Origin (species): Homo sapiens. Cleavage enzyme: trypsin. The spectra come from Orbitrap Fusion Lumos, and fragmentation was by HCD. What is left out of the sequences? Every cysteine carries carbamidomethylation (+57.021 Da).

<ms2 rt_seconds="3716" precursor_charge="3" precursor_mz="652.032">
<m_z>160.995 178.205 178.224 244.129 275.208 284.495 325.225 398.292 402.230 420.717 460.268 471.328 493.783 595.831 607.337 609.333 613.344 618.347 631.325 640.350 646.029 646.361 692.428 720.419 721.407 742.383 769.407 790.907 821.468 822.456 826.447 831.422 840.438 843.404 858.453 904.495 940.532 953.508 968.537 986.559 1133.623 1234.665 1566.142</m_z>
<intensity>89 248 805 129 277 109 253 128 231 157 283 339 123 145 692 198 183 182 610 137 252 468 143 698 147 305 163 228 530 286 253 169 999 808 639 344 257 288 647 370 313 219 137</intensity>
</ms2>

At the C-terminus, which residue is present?
K, that is, lysine.

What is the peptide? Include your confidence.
{"RGFVFITFKEEEPVKK": "99%"}

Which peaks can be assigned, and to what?
275.208,y2 +KK
471.328,y4 +PV
858.453,y7 +EEE
986.559,y8 +K
493.783,y8^2
1133.623,y9 +F
1234.665,y10 +T
460.268,b4
607.337,b5 +F
720.419,b6 +I
821.468,b7 +T
968.537,b8 +F
613.344,b10^2 +KE
742.383,b12^2 +EE
790.907,b13^2 +P
840.438,b14^2 +V
904.495,b15^2 +K
609.333,y10-NH3^2
402.230,b7-H2O^2
692.428,a6
646.029,prec-H2O^3
646.361,prec-NH3^3
325.225,PVK internal

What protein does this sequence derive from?
Heterogeneous nuclear ribonucleoprotein A/B (HNRNPAB, Q99729), residues 195 to 210.

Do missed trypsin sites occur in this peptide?
Missed cleavage count: 3; located after R1, K9 and K15.